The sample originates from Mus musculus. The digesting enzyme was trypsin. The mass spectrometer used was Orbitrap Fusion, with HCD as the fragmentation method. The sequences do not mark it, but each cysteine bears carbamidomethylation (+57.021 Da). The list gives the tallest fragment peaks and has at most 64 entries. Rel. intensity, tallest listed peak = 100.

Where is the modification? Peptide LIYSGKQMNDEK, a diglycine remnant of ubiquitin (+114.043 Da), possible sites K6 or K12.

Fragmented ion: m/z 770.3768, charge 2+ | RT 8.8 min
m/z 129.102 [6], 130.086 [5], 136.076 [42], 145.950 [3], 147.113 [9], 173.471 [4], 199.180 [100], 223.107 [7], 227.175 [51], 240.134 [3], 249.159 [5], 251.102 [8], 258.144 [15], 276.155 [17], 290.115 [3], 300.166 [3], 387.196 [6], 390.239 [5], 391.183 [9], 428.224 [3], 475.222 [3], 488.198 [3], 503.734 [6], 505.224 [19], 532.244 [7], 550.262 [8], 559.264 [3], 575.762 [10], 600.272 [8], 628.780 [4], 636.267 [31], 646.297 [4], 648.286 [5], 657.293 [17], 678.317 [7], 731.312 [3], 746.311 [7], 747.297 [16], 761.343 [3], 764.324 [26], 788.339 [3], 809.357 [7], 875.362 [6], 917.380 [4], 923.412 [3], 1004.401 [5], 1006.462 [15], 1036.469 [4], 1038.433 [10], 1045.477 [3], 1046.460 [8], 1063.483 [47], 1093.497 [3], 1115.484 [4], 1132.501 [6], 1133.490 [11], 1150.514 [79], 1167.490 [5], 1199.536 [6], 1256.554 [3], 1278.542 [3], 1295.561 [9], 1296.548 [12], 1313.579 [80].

The observation of y2 at 276.155, y5 at 636.267 and y6 at 764.324 is consistent with K6 and inconsistent with K12. Answer: K6 (LIYSGK(+114.04)QMNDEK).

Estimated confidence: 0.99
What each peak is: y1 = 147.113; y2 = 276.155; y3 = 391.183; y4 = 505.224; y5 = 636.267; y6 = 764.324; y7 = 1006.462; y7++ = 503.734; y8 = 1063.483; y8++ = 532.244; y9 = 1150.514; y9++ = 575.762; y10 = 1313.579; y10++ = 657.293; b2 = 227.175; b3 = 390.239; y1-H2O = 129.102; y1-NH3 = 130.086; y2-H2O = 258.144; y4-NH3 = 488.198; y6-H2O = 746.311; y6-NH3 = 747.297; y8-H2O = 1045.477; y8-NH3 = 1046.460; y9-H2O = 1132.501; y9-NH3 = 1133.490; y10-H2O = 1295.561; y10-NH3 = 1296.548; y10-H2O++ = 648.286; a2 = 199.180; internal-YS-CO = 223.107; internal-YS = 251.102; internal-GK(+114.04) = 300.166; internal-SGK(+114.04) = 387.196; internal-GK(+114.04)Q = 428.224; internal-YSGK(+114.04) = 550.262; internal-GK(+114.04)QM = 559.264; imm Y = 136.076